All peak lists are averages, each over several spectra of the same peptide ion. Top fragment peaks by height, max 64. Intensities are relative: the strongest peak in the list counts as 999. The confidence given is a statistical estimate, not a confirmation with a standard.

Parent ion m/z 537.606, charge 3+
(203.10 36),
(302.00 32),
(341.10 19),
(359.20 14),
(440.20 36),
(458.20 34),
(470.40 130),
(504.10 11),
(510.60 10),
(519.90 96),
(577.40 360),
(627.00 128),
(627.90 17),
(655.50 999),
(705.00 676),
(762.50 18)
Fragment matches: 655.50 = y13++ | 705.00 = y14++ | 577.40 = b12++ | 627.00 = b13++ | 203.10 = b2 | 458.20 = y4 | 302.00 = b3 | 359.20 = y3
Sequences that fit:
1. VCVLYSGGVDCGVLAR	0.90
Mods: none
Monoisotopic mass: 1609.7956 Da
Intensity explained: 87%
Protein match: Asparagine synthetase domain-containing protein C4F6.11c (SPBC4F6.11c, O74397)
Protein positions: 256-271
Protein's organism: Schizosaccharomyces pombe
Residues whose order the peaks leave open: V1-C2, L4-G12, L14-R16

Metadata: Source organism: Schizosaccharomyces pombe. Peptides were fragmented with CID. Fragments were measured at unit resolution, so match them within 0.5 m/z.